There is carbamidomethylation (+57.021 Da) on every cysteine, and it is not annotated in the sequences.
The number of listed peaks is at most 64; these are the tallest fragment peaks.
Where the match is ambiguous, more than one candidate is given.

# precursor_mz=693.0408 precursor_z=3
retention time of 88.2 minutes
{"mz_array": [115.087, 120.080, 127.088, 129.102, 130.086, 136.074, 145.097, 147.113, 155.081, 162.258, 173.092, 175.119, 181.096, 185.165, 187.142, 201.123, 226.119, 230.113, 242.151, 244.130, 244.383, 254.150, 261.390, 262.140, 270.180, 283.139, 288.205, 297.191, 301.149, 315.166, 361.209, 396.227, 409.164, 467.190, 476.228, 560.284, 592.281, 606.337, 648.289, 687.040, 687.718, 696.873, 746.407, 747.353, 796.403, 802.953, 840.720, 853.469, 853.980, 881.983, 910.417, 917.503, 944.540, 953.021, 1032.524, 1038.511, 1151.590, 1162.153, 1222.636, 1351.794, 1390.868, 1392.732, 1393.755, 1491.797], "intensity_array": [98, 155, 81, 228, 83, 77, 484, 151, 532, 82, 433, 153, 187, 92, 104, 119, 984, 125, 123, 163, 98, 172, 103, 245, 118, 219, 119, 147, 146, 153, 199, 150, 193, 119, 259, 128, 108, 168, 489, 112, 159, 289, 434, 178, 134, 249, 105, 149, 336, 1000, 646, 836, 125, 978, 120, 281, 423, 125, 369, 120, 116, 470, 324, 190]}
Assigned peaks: y1+ (147.113) | y2+ (262.140) | y3+ (361.209) | y4+ (476.228) | y6+ (648.289) | y7+ (747.353) | y8+ (910.417) | y9+ (1038.511) | y10+ (1151.590) | y11+ (1222.636) | y13+ (1392.732) | y13++ (696.873) | y14+ (1491.797) | y14++ (746.407) | y15++ (802.953) | y16++ (853.469) | y17++ (881.983) | y18++ (917.503) | y19++ (953.021) | b2+ (173.092) | b3+ (244.130) | b4+ (315.166) | y1-H2O+ (129.102) | y1-NH3+ (130.086) | b2-H2O+ (155.081) | b3-H2O+ (226.119) | a2+ (145.097) | prec-H2O+++ (687.040) | int(AGT) (230.113) | int(GIA) (242.151) | int(IVG) (270.180) | int(TAAG) (301.149) | imm(Y) (136.074)
Leading candidate: ATAAGTIVGIALKYVGDDVDK (0.99)
Monoisotopic mass: 2076.1103 Da | Intensity explained: 72% | Cleavages seen: 17 of 20 | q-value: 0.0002 | From protein: S-layer protein (slp, Q6M088) | Protein's organism: Methanococcus maripaludis | Stretches of unproven order: A1-T2, G9-I10, G16-D17

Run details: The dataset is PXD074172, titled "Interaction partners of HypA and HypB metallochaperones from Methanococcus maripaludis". Source organism: Methanococcus maripaludis. Recorded for this sample: material: Strep-Tactin affinity-purified protein complexes. Peptides were generated by digestion with trypsin. The experiment used Orbitrap Fusion Lumos as its mass spectrometer.